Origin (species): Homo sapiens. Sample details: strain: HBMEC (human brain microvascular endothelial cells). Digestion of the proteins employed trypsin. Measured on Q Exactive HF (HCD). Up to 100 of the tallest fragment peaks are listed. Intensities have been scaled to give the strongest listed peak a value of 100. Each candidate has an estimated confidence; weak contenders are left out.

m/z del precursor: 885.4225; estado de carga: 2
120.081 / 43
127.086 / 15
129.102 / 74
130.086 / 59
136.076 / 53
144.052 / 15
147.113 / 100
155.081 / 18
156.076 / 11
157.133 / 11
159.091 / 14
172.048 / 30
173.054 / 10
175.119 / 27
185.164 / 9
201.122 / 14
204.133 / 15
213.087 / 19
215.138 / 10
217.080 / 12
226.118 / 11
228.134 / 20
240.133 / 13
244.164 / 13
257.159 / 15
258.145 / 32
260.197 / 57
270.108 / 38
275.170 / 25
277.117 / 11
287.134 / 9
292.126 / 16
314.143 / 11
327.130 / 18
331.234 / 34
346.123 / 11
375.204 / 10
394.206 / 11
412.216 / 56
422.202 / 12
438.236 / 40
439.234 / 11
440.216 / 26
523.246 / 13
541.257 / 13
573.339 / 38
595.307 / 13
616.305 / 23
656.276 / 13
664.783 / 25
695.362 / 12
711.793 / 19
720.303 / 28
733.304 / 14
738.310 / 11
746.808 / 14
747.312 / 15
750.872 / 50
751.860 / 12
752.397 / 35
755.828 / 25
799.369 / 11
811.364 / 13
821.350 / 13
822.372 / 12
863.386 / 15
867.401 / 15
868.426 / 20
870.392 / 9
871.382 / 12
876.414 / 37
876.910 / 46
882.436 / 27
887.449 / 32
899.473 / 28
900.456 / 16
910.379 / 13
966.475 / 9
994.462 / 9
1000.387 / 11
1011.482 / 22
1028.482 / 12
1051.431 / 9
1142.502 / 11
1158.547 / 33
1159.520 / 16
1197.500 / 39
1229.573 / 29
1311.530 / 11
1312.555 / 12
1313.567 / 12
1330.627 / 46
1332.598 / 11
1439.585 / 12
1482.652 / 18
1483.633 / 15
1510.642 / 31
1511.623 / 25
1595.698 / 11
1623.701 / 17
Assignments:
ion	m/z
y1+ +K	147.113
y2+ +I	260.197
y3+ +A	331.234
y5+ +NQ	573.339
y9+	1011.482
y10+ +F	1158.547
y11+ +A	1229.573
y12+ +T	1330.627
y14++ +GL	750.872
b2+ +GP	155.081
b3+ +D	270.108
b4+ +G	327.130
b5+ +L	440.216
b6+ +T	541.257
b9+ +AFE[+21.9819]	910.379
b12+ +ATD	1197.500
b13+ +N	1311.530
b14+ +Q	1439.585
b15+ +A	1510.642
b16+ +I	1623.701
y1-H2O+	129.102
y1-NH3+	130.086
y9-NH3+	994.462
y15-H2O++	799.369
b5-H2O+	422.202
b6-H2O+	523.246
a2+	127.086
a5+	412.216
a15+	1482.652
precursor-H2O++	876.414
precursor-NH3++	876.910
int(DG)	173.054
int(PD)	213.087
int(LT)	215.138
int(TD)	217.080
int(NQA)	314.143
imm F	120.081
Shortlist:
* GPDGLTAFEATDNQAIK and a sodium ion in place of a proton (+21.982 Da), position not fixed by the fragments - 0.85
Organism: Homo sapiens
Observed mass: 1768.830 Da